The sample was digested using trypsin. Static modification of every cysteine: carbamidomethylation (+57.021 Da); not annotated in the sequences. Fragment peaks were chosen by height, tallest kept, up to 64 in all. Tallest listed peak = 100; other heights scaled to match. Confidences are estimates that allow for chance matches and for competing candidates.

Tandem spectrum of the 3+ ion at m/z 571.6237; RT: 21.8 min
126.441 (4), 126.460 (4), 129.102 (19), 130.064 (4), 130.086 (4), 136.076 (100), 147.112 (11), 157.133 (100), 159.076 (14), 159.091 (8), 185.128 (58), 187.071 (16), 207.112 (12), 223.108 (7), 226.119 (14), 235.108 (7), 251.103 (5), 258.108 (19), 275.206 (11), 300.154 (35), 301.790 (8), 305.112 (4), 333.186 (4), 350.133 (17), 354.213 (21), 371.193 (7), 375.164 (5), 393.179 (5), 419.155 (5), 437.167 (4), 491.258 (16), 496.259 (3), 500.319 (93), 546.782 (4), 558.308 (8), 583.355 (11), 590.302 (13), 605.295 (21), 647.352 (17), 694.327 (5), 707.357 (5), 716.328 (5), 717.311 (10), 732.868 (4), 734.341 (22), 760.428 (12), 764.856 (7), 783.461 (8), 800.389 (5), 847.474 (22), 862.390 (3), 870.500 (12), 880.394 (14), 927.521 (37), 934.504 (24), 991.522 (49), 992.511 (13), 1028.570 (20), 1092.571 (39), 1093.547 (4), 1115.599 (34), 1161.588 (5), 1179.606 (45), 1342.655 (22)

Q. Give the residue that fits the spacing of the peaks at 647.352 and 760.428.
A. A residue mass of 113.084, that of leucine or isoleucine (L/I), matches the observed gap of 113.076.

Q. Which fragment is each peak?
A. y1+ 147.112, y2+ 275.206, y4+ 500.319, y5+ 647.352, y6+ 760.428, y7+ 847.474, y8+ 934.504, y9+ 991.522, y9++ 496.259, y10+ 1092.571, y10++ 546.782, y11+ 1179.606, y11++ 590.302, y12+ 1342.655, y13++ 707.357, y14++ 764.856, y15++ 800.389, b2+ 185.128, b3+ 300.154, b4+ 371.193, y1-H2O+ 129.102, y1-NH3+ 130.086, y5-CH4SO+ 583.355, y8-CH4SO+ 870.500, y9-CH4SO+ 927.521, y10-CH4SO+ 1028.570, y11-CH4SO+ 1115.599, y11-H2O+ 1161.588, y11-CH4SO++ 558.308, y14-CH4SO++ 732.868, a2+ 157.133, int TG 159.076, int AD 187.071, int AY-CO 207.112, int YS-CO 223.108, int PQ 226.119, int AY 235.108, int YS 251.103, int ADA 258.108, int DAY 350.133, int PQK 354.213, int DAYS 437.167, immonium Y 136.076

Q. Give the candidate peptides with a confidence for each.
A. LADAYSTGSSLM[Oxidation]PQKK
Assignment confidence: firm
Probable second peptide in the scan: ANNGHSLWVENGTTGR [z=3] - y3+ 333.186, y5+ 491.258, y6+ 605.295, b7+ 694.327, y7+ 734.341